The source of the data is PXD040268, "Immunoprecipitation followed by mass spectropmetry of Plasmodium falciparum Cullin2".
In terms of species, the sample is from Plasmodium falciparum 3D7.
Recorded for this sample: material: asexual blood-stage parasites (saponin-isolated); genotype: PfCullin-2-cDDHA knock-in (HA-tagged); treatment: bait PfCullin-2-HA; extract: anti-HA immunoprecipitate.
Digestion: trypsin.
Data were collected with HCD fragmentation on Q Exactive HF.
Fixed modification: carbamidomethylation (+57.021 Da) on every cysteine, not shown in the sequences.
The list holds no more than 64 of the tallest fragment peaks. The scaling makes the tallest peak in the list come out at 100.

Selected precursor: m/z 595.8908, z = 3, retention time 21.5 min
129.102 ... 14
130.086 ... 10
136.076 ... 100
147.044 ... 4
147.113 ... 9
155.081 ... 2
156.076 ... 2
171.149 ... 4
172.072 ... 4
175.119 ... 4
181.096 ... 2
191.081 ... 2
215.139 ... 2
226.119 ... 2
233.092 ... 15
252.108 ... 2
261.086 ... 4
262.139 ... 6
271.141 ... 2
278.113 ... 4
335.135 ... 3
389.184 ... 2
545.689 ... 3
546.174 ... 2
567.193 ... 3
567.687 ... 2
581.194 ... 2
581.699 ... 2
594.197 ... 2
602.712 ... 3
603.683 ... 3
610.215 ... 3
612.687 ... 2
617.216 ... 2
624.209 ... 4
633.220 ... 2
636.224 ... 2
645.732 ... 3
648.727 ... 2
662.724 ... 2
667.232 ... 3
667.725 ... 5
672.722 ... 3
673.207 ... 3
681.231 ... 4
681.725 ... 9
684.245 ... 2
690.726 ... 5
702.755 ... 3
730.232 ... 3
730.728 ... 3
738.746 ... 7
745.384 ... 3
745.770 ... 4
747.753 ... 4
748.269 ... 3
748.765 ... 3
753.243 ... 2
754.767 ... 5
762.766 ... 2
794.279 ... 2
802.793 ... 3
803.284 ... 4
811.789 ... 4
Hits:
1) YNGVFQECCQAEDK + a potassium ion in place of a proton (+37.956 Da) (site open) [40%]
Neutral mass: 1784.651 Da
Interpreted peaks: y1 at 147.113, y2 at 262.139, y12 2+ at 754.767, y13 2+ at 811.789, b2 at 278.113, b3 at 335.135, y1-H2O at 129.102, y1-NH3 at 130.086, y9-H2O 2+ at 594.197, y10-H2O 2+ at 667.725, y12-H2O 2+ at 745.770, y13-H2O 2+ at 802.793, y13-NH3 2+ at 803.284, b2-NH3 at 261.086, int. NG at 172.072, int. NGV at 271.141, imm Y at 136.076